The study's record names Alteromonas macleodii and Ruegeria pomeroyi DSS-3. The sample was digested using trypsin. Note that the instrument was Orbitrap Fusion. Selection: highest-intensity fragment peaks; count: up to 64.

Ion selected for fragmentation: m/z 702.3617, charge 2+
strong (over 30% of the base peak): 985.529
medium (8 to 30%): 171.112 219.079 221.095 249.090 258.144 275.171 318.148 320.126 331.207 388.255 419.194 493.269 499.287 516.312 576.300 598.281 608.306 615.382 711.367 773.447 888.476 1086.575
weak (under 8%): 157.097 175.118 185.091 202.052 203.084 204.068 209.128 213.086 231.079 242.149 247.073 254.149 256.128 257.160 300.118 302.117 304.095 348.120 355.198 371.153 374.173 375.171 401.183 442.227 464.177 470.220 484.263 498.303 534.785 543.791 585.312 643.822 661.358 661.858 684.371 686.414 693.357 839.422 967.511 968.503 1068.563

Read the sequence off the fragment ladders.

Converting the precursor at m/z 702.3617 (2+) to neutral mass gives 1402.709 Da.

From a start of water plus a proton (19.018), the y ions read from the C-terminal end:
y2 275.171: +256.153 = perhaps K + Q (order unknown)
y3 388.255: +113.084 = L/I
y4 516.312: +128.057 = Q
y5 615.382: +99.070 = V
y6 686.414: +71.032 = A
y7 773.447: +87.033 = S
y8 888.476: +115.029 = D
y9 985.529: +97.053 = P
y10 1086.575: +101.046 = T
Going from the last y ion to the whole peptide (MH+): 317.14 = an open gap

From the N-terminus, the b series, with one proton (1.007) as its origin:
b2 171.112: +170.105 = perhaps A + V, or G + L/I (order unknown)
b3 318.148: +147.036 = M(+15.99)
b4 419.194: +101.046 = T

Combined: {170.105}M(ox)TPDSAVQL{256.153}. These steps give only the mass of each gap. Each L may be isoleucine.

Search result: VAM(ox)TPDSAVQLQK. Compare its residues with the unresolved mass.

VA weighs 170.106, for the gap of 170.105.
QK weighs 256.154, for the gap of 256.153.
Total: 1402.713 Da calculated, 1402.709 Da from the precursor.

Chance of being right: 99%
Ions assigned: 985.529: y9, 318.148: b3, 1086.575: y10, 249.090: internal M(ox)T, 171.112: b2, 773.447: y7, 516.312: y4, 221.095: internal M(ox)T-28, 219.079: internal AM(ox), 608.306: y11-18^2, 388.255: y3, 493.269: y9^2, 320.126: internal AM(ox)T, 598.281: internal PDSAVQ, 275.171: y2, 258.144: y2-17, 888.476: y8, 419.194: b4, 615.382: y5, 499.287: y4-17, 470.220: internal PDSAV, 302.117: internal AM(ox)T-18, 254.149: b3-64, 534.785: y10-18^2, 185.091: internal PD-28, 242.149: internal QL, 231.079: internal M(ox)T-18, 643.822: y12-18^2, 686.414: y6, 371.153: internal PDSA, 257.160: y2-18, 968.503: y9-17, 401.183: b4-18, 693.357: precursor-18^2, 498.303: y4-18, 967.511: y9-18, 484.263: y9-18^2, 543.791: y10^2, 300.118: internal PDS, 355.198: b4-64, 213.086: internal PD, 1068.563: y10-18